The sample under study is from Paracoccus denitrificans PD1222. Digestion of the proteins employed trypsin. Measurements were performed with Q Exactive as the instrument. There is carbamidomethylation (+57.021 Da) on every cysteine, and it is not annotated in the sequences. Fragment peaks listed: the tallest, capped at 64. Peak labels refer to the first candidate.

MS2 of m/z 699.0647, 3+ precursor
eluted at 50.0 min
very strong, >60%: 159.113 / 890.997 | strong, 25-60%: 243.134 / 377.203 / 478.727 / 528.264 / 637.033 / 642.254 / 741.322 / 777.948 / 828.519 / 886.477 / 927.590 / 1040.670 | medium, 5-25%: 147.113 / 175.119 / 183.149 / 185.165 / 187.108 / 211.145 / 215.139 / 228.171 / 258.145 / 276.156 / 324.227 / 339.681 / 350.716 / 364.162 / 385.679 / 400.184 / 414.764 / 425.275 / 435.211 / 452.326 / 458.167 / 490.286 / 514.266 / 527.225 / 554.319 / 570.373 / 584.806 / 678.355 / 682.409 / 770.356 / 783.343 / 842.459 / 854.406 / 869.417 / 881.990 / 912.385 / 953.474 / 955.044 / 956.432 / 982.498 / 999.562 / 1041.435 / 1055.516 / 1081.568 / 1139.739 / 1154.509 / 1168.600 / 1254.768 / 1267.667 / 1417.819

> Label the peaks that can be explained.
mz,ion
147.113,y1 +K
276.156,y2 +E
377.203,y3 +T
490.286,y4 +I
350.716,y6 2+ +PI
828.519,y7 +K
414.764,y7 2+
927.590,y8 +V
1040.670,y9 +I
1139.739,y10 +V
570.373,y10 2+
1254.768,y11 +D
1417.819,y12 +Y
777.948,y13 2+ +H
890.997,y15 2+ +PE
955.044,y16 2+ +K
637.033,y16 3+
187.108,b2 +SV
678.355,b6
339.681,b6 2+
478.727,b8 2+ +YD
1055.516,b9 +V
528.264,b9 2+
1168.600,b10 +I
584.806,b10 2+
1267.667,b11 +V
258.145,y2-H2O
682.409,y6-H2O
881.990,y15-H2O 2+
159.113,a2
183.149,int(PI-CO)
211.145,int(PI)
215.139,int(IT)
228.171,int(VK)
324.227,int(PII)
364.162,int(PEH)
425.275,int(PIIT)
452.326,int(KPII)
527.225,int(PEHY)
554.319,int(PIITE)
642.254,int(PEHYD)
741.322,int(PEHYDV)

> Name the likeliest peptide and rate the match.
SVKPEHYDVIVKPIITEK
Conf.: 0.99